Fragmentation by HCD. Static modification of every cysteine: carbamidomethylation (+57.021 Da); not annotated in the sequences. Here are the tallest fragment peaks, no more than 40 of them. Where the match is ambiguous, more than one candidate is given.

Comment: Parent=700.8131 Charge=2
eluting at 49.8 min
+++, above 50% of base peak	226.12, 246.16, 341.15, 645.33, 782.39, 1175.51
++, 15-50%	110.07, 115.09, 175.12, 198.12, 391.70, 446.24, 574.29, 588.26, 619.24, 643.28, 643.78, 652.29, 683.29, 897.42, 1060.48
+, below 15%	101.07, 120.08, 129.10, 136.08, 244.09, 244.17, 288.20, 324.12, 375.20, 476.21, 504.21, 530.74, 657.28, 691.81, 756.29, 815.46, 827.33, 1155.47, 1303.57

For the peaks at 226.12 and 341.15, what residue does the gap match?
A difference of 115.03 is observed; it matches aspartate (D), residue mass 115.03.

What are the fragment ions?
175.12 is y1; 246.16 is y2; 375.20 is y3; 446.24 is y4; 574.29 is y5; 645.33 is y6; 782.39 is y7; 391.70 is y7(2+); 897.42 is y8; 1060.48 is y9; 530.74 is y9(2+); 1175.51 is y10; 588.26 is y10(2+); 1303.57 is y11; 652.29 is y11(2+); 226.12 is b2; 341.15 is b3; 504.21 is b4; 619.24 is b5; 756.29 is b6; 827.33 is b7; 1155.47 is b10; 643.28 is y11-H2O(2+); 643.78 is y11-NH3(2+); 324.12 is b3-NH3; 198.12 is a2; 476.21 is a4; 691.81 is prec-H2O(2+); 244.09 is QD internal; 101.07 is immonium Q; 110.07 is immonium H; 136.08 is immonium Y

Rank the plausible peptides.
PQDYDHAQAEAR (almost certain, 99%)

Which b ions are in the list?
b2, b3, b4, b5, b6, b7 and b10.

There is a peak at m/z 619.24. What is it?
The peak at m/z 619.24 comes from b5, that is, the first 5 residues (PQDYD), charge 1+.